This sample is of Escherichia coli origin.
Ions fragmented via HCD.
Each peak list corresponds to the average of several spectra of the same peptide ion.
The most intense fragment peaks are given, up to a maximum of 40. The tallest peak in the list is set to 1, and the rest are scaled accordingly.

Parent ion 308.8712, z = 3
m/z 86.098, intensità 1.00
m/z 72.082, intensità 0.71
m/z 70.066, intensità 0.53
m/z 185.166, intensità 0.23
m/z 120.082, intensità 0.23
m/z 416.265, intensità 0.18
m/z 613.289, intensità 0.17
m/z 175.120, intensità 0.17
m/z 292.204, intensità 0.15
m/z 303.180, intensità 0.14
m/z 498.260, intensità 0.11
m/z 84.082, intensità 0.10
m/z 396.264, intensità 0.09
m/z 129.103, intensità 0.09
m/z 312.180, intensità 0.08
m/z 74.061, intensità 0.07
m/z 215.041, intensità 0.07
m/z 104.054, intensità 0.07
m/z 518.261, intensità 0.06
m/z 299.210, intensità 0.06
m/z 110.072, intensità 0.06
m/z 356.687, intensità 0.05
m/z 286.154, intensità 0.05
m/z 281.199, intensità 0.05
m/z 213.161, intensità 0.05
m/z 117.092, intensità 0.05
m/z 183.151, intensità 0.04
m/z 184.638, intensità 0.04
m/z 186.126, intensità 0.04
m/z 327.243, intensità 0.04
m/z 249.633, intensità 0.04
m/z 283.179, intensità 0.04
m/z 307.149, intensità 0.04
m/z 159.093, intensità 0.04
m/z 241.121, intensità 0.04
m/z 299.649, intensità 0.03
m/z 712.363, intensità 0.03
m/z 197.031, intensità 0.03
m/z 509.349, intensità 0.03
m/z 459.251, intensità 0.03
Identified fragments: 70.07 imm. P, 84.08 imm. K-17, 86.10 imm. L/I, 175.12 y1, 186.13 b2, 281.20 b3-18, 286.15 y2-17, 299.21 b3, 303.18 y2, 396.26 b4, 416.27 y3, 509.35 b5
Leading candidate: GKIPLLQR
Probability correct: 0.99
Modified residues: none
Molecular formula: C42H77N13O10
Bonds covered: 6 of 7
Protein match: ATP-dependent RNA helicase DbpA (dbpA, P21693)
Position in protein: 227-234
Order not shown by the fragments: G1-K2